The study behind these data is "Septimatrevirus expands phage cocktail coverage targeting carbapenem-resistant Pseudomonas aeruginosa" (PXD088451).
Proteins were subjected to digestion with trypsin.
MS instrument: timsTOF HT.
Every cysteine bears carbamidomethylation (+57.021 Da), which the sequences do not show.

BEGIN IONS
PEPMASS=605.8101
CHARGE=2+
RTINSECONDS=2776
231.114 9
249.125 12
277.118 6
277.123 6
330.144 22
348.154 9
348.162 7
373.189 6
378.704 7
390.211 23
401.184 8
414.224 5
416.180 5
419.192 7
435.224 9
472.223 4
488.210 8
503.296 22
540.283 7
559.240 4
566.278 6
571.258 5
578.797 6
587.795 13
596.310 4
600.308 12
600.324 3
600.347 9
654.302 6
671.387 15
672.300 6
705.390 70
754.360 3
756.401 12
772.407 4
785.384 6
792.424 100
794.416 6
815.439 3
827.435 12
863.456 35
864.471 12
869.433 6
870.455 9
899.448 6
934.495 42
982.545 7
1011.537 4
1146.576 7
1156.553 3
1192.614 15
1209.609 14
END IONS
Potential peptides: {"EFAASTTLSAGR": "99%"}
PTMs: none
Precursor mass error: +5.5 ppm
Explained intensity: 57%
Precursor neutral mass: 1209.606 Da
Stretches of unproven order: E1-F2, S9-R12
Peak labels: {"249.125": "a2", "277.118": "b2", "330.144": "b3-18", "348.154": "b3", "373.189": "y4-17", "390.211": "y4", "401.184": "b4-18", "419.192": "b4", "488.210": "b5-18", "503.296": "y5", "705.390": "y7", "792.424": "y8", "863.456": "y9", "934.495": "y10"}